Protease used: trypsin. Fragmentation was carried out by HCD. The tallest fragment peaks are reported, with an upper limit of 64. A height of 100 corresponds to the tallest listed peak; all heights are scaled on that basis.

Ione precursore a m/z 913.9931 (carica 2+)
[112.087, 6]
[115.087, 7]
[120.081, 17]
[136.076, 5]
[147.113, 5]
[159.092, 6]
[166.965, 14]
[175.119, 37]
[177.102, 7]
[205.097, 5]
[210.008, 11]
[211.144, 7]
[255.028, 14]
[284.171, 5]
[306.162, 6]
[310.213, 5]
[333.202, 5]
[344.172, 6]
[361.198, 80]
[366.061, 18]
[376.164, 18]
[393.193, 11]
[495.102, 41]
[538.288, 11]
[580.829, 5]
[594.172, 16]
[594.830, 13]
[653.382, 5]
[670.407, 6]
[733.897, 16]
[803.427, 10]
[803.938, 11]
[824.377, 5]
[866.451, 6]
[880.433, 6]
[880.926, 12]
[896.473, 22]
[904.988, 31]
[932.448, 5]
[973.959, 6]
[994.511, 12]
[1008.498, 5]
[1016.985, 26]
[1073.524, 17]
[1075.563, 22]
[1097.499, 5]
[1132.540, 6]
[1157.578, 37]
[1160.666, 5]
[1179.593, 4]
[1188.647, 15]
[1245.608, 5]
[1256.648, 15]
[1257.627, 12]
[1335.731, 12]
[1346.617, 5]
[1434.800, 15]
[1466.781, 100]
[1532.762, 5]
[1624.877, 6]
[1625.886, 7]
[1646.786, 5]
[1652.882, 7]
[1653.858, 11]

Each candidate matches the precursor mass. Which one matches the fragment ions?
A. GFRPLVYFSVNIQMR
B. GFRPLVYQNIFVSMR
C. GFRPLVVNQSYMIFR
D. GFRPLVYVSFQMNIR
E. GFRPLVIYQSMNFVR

Candidate B. Per candidate, the matched b and y ions number 11 for A, 19 for B, 9 for C, 10 for D and 9 for E.

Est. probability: 0.99
Annotated peaks: y12 (1466.781); b3 (361.198); y1 (175.119); y9 (1157.578); precursor-18^2 (904.988); b9 (1075.563); y3-17 (376.164); imm. F (120.081); y12^2 (733.897); b10 (1188.647); b12 (1434.800); y10 (1256.648); b10^2 (594.830); b11 (1335.731); y8 (994.511); b9^2 (538.288); y3 (393.193); y13-17^2 (803.427); internal PL (211.144); b14 (1652.882); a14 iso1 (1625.886); a2 (177.102); imm. R-17 (112.087); b6 (670.407); b3-17 (344.172); a14 (1624.877); y2 (306.162); y7 (866.451); internal PLV (310.213); a3 (333.202); a10 (1160.666); imm. Y (136.076); b2 (205.097); b6-17 (653.382)